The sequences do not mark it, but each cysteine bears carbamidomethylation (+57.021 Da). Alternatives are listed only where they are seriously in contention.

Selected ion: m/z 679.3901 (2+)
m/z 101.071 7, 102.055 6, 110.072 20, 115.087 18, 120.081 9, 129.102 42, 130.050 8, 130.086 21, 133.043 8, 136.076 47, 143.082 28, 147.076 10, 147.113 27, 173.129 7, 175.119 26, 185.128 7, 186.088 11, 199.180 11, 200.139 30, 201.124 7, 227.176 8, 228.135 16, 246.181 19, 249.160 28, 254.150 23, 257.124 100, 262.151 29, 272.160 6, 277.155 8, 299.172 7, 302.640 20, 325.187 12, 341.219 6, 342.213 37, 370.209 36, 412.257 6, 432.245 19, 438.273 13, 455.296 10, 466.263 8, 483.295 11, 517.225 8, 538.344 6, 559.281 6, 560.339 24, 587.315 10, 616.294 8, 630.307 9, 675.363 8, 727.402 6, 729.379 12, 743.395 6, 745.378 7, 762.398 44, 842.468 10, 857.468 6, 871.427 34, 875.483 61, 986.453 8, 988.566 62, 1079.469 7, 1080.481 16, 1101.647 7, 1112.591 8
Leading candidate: AANILLSDKGEVK - firm, 99%
Chemical formula: C59H104N16O20; Calculated mass: 1356.7613 Da; Cleavages seen: 10 of 12; Source protein: non-specific serine/threonine protein kinase (EmuJ_000423200, A0A068XXQ9); Location: 137-149; Protein's organism: Echinococcus multilocularis; Residues whose order the peaks leave open: G10-E11
Labelled peaks: 257.124 is b3, 988.566 is y9, 875.483 is y8, 762.398 is y7, 129.102 is y1-H2O, 342.213 is a4, 370.209 is b4, 200.139 is internal NI-CO, 143.082 is b2, 147.113 is y1, 560.339 is y5, 130.086 is y1-NH3, 432.245 is y4, 246.181 is y2, 115.087 is a2, 228.135 is internal NI, 199.180 is internal IL-CO, 483.295 is b5, 186.088 is internal AN, 455.296 is a5, 675.363 is y6, 227.176 is internal IL, 466.263 is b5-NH3, 1112.591 is b11, 201.124 is internal LS, 299.172 is internal ANI, 173.129 is internal LS-CO, 745.378 is y7-NH3, 1101.647 is y10, 102.055 is imm. E, 857.468 is y8-H2O, 412.257 is internal ANIL, 341.219 is internal NIL

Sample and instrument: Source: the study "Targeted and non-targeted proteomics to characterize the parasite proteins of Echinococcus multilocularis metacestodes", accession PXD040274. Sample: Echinococcus multilocularis. The sample: material: metacestode vesicle tissue; method: nanoLC C18, Q Exactive, data-dependent label-free. Proteins were proteolysed with trypsin. Fragmentation method: HCD.